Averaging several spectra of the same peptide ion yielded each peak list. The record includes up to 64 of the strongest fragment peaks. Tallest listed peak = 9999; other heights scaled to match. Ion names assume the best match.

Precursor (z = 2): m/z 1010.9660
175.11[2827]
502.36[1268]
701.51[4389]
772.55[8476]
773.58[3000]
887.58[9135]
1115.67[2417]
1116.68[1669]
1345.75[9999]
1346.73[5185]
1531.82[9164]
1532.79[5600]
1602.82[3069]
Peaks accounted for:
175.11: y1 +R
701.51: y6
772.55: y7 +A
887.58: y8 +D
1115.67: y10 +EV
1345.75: y12 +DD
1531.82: y13 +W
1602.82: y14 +A
773.58: y7 isotope
1116.68: y10 isotope
1346.73: y12 isotope
1532.79: y13 isotope
Call: DGVFAWDDEVDAGQEVLR
Reliability: probable
Runners-up: none found
Molecular formula: C88H129N23O32 | Monoisotopic mass: 2019.9174 Da | Bonds covered: 8 of 17 | Order taken from the database: D1-F4, E9-V10, G13-L17

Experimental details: Origin (species): Zea mays. Tandem mass spectra were obtained by HCD. Fragment tolerance: 0.5 m/z.